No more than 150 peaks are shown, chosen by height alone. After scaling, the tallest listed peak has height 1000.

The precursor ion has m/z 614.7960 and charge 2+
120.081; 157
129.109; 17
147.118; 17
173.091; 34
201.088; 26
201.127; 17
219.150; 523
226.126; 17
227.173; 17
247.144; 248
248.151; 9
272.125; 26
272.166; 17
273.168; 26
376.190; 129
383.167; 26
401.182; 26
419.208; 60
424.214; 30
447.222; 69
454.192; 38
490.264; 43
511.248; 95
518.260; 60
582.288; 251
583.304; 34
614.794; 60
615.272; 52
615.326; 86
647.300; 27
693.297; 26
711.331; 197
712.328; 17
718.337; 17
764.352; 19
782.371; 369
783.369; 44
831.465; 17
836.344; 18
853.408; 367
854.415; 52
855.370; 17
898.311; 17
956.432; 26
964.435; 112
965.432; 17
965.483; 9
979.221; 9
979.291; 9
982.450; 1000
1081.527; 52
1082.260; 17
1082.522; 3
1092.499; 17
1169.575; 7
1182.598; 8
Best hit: FVEAAEASNYK
Confidence: confident
Elemental formula: C55H81N13O19
Monoisotopic mass: 1227.5772 Da
Intensity explained: 86%
Cleavages seen: 8 of 10
Labelled peaks:
imm F 120.081
int(EA-CO) 173.091
int(EA) 201.088
a2+ 219.150
b2+ 247.144
int(EAA) 272.125
b3+ 376.190
y7-NH3++ 383.167
y3+ 424.214
b4+ 447.222
a5+ 490.264
y4+ 511.248
b5+ 518.260
y5+ 582.288
p++ 614.794
b6+ 647.300
y6+ 711.331
b7+ 718.337
y7-H2O+ 764.352
y7+ 782.371
y7+ isotope 783.369
y8+ 853.408
y8+ isotope 854.415
y9-H2O+ 964.435
y9-H2O+ isotope 965.432
y9+ 982.450
y10+ 1081.527
y10+ isotope 1082.522

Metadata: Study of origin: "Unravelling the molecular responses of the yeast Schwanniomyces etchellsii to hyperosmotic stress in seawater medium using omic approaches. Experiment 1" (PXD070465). The sample was digested using trypsin. Tandem mass spectra were obtained on TripleTOF 6600+.